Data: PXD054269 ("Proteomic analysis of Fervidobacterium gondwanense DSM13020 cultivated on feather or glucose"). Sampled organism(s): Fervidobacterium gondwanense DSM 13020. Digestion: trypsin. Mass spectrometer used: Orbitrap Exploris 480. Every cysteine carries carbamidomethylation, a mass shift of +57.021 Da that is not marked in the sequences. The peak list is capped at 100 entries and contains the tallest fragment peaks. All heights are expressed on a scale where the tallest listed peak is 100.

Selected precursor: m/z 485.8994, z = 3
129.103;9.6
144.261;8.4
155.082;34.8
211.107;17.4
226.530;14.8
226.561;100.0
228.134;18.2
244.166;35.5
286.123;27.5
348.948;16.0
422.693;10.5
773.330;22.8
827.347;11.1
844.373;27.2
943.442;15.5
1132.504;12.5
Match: VQPGMVAGCNHSAK
Estimated confidence: strong, 90%
Molecular formula: C59H98N20O19S2
Calculated mass: 1454.6759 Da
Precursor error: +0.4 ppm
Explained intensity: 42%
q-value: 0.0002
Measured neutral mass: 1454.676 Da
Order taken from the database: V1-Q2, P3-M5, G8-K14
Assignments: 286.123 int PGM | 844.373 y8+ | 773.330 y7+ | 228.134 b2+ | 211.107 b2-NH3+ | 943.442 y9+ | 827.347 y8-NH3+ | 422.693 y8++ | 129.103 y1-H2O+